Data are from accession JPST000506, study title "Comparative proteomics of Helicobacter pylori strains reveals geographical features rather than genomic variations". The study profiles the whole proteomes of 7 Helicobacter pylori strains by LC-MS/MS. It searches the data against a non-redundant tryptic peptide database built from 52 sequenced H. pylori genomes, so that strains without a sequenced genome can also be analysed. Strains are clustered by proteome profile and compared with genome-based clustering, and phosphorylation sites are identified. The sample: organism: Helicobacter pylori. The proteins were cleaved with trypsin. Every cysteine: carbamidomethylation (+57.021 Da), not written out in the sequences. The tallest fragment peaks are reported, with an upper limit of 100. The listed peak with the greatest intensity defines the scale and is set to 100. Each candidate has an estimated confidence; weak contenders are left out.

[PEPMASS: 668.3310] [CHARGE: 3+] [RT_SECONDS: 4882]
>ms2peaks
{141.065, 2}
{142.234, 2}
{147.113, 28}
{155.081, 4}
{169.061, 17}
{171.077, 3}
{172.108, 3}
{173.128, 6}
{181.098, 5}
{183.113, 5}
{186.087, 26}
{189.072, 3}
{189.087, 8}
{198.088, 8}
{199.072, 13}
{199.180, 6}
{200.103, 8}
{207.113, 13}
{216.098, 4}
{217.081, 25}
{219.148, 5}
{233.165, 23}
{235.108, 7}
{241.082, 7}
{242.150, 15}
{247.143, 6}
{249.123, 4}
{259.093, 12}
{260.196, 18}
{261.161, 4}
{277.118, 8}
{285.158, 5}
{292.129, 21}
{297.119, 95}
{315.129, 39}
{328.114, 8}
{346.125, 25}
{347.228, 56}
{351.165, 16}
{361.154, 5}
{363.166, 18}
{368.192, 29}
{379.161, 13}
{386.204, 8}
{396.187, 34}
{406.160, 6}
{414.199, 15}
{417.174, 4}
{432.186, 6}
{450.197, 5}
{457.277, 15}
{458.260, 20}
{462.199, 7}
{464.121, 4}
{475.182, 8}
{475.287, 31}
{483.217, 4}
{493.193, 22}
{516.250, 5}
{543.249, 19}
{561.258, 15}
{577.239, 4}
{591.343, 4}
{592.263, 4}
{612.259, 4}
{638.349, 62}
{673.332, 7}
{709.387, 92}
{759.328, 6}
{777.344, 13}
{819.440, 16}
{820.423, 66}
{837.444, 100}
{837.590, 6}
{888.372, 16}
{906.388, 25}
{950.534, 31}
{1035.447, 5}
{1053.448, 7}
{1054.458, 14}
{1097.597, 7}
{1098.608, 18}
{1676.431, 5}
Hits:
* EGQVFSEEFIQAYQSLK (very strong)
Explained intensity: 84% | Bonds covered: 12 of 16 | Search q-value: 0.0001 | Protein match: Glutamine synthetase (glnA, Q9ZLW5) | Residues: 442-458 | Measured neutral mass: 2001.971 Da
Fragment matches: y1 at 147.113 | b2-H2O at 169.061 | int. QA-CO at 172.108 | int. GQ at 186.087 | int. SE-CO at 189.087 | int. QS-H2O at 198.088 | int. SE-H2O at 199.072 | int. QA at 200.103 | int. FS-CO at 207.113 | int. QS at 216.098 | int. SE at 217.081 | int. VF-CO at 219.148 | int. FI-CO at 233.165 | int. FS at 235.108 | int. EE-H2O at 241.082 | int. IQ at 242.150 | int. VF at 247.143 | int. EF-CO at 249.123 | int. EE at 259.093 | y2 at 260.196 | int. FI at 261.161 | int. EF at 277.118 | int. GQV at 285.158 | int. YQ at 292.129 | b3-H2O at 297.119 | b3 at 315.129 | int. SEE-H2O at 328.114 | int. SEE at 346.125 | y3 at 347.228 | int. QAY at 363.166 | int. YQS at 379.161 | a4 at 386.204 | b4-H2O at 396.187 | int. EEF at 406.160 | b4 at 414.199 | int. AYQS at 450.197 | y4-H2O at 457.277 | y4-NH3 at 458.260 | y4 at 475.287 | int. FSEE at 493.193 | y5 at 638.349 | y6 at 709.387 | b7-H2O at 759.328 | b7 at 777.344 | y7-H2O at 819.440 | y7-NH3 at 820.423 | y7 at 837.444 | b8-H2O at 888.372 | b8 at 906.388 | y8 at 950.534 | b9-H2O at 1035.447 | b9 at 1053.448 | y9 at 1097.597